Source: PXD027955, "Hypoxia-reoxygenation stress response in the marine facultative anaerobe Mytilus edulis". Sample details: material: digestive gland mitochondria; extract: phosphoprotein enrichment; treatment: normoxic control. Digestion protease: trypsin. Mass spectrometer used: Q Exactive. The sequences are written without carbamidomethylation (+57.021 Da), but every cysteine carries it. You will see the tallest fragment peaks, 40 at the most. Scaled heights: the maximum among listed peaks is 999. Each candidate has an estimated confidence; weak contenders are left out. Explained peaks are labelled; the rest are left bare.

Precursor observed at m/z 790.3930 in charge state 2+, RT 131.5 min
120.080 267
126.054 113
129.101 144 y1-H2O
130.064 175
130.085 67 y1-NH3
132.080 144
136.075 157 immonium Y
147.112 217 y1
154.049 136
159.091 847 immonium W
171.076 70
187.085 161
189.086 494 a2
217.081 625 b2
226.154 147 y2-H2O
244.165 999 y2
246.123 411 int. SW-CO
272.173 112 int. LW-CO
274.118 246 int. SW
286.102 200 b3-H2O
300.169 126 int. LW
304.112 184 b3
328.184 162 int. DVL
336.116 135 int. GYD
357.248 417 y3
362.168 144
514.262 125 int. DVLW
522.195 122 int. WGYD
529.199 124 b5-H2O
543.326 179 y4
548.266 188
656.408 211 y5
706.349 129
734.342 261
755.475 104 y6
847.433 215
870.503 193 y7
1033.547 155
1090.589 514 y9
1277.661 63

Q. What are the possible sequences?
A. SESWGYDVLWLPK, very strong, 99%

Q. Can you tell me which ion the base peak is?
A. m/z 244.165 is y2: the last 2 residues (PK), charge 1+.

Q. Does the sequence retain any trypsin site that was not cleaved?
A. There are none.